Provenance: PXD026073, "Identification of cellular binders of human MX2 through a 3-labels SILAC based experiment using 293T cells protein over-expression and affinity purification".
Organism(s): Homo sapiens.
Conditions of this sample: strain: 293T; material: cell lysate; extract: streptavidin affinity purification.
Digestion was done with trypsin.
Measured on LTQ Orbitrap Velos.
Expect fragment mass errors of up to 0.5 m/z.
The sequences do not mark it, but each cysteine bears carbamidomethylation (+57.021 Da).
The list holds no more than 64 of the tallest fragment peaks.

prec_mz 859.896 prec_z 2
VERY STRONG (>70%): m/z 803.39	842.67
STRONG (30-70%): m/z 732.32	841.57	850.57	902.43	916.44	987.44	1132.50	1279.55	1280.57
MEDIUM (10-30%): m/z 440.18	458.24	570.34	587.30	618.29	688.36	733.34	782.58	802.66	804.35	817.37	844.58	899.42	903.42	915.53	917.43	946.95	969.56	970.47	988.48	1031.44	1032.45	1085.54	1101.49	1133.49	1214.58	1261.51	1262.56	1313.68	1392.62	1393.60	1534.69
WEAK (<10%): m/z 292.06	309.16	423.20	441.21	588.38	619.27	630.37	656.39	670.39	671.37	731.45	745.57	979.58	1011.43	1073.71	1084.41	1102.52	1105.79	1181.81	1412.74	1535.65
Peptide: NPDIFTEVANCCIR[+10.0083] 0.99
Modifications: a heavy SILAC label on R14
Matched intensity: 72%
Bonds covered: 10 of 13
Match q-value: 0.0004
Species: Homo sapiens
Neutral mass: 1717.777 Da
Fragment ions: 803.39 y6 | 732.32 y5 | 850.57 prec-H2O^2 | 1279.55 y10 | 902.43 y7 | 1132.50 y9 | 916.44 b8 | 987.44 b9 | 1280.57 y10 13C | 618.29 y4 | 1031.44 y8 | 804.35 y6 13C | 988.48 b9 13C | 1133.49 y9 13C | 817.37 b7 | 440.18 b4 | 917.43 b8 13C | 903.42 y7 13C | 1392.62 y11 | 1262.56 y10-NH3 | 1032.45 y8 13C | 733.34 y5 13C | 899.42 b8-NH3 | 1261.51 b11 | 688.36 b6 | 1393.60 y11 13C | 970.47 b9-NH3 | 458.24 y3 | 587.30 b5 | 969.56 b9-H2O | 1101.49 b10 | 1534.69 b13 | 570.34 b5-NH3 | 1535.65 b13 13C | 745.57 y12-H2O^2 | 671.37 b6-NH3 | 309.16 b3-H2O | 1084.41 b10-NH3 | 423.20 b4-NH3 | 588.38 b5 13C | 670.39 b6-H2O | 619.27 y4 13C